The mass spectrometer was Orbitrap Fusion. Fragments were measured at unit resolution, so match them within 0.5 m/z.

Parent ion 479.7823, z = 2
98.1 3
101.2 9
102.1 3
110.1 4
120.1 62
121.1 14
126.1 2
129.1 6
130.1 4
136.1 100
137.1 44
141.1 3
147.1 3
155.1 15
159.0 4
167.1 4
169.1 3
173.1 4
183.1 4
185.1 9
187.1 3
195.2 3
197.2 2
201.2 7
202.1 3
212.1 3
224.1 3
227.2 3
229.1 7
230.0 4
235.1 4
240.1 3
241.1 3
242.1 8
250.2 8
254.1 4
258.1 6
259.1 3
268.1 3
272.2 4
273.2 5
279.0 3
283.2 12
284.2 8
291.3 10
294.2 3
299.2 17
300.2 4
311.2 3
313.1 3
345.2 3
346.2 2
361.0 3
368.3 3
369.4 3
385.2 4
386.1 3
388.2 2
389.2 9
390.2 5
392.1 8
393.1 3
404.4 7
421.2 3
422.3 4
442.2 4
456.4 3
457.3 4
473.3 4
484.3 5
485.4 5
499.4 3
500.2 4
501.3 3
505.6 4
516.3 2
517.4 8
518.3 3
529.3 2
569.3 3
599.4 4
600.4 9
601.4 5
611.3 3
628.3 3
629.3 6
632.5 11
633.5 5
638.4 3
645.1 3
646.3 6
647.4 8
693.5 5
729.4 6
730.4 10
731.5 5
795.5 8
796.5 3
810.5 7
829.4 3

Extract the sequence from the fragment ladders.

Precursor m/z 479.7823 at 2+ works out to 957.550 Da neutral mass.

y ladder, starting at 19.018 for water plus a proton, read from the C-terminus:
y 155.1: +136.1 = residues not identified by this step
y 291.3: +136.2 = residues not identified by this step
y 404.4: +113.1 = L/I
y 517.4: +113.0 = L/I
y 632.5: +115.1 = D
y 795.5: +163.0 = Y
Last y ion to MH+: 163.1 = Y

These steps get as far as YYDLL[136.2 Da][136.1 Da], leaving the gaps open. L stands for leucine or isoleucine, which have the same mass.

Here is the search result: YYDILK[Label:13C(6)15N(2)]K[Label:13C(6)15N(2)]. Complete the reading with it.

Gap 136.2 -> K[Label:13C(6)15N(2)] (136.109)
Gap 136.1 -> K[Label:13C(6)15N(2)] (136.109)
Whole peptide: calculated 957.551 Da, measured 957.550.

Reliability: high, 99%
Labelled peaks: [(299.2, "a_2"), (155.1, "y_1"), (632.5, "y_5"), (291.3, "y_2"), (389.2, "y_6-18^2"), (795.5, "y_6"), (517.4, "y_4"), (404.4, "y_3"), (273.2, "y_2-18"), (633.5, "y_5+i"), (442.2, "b_3"), (518.3, "y_4+i"), (796.5, "y_6+i")]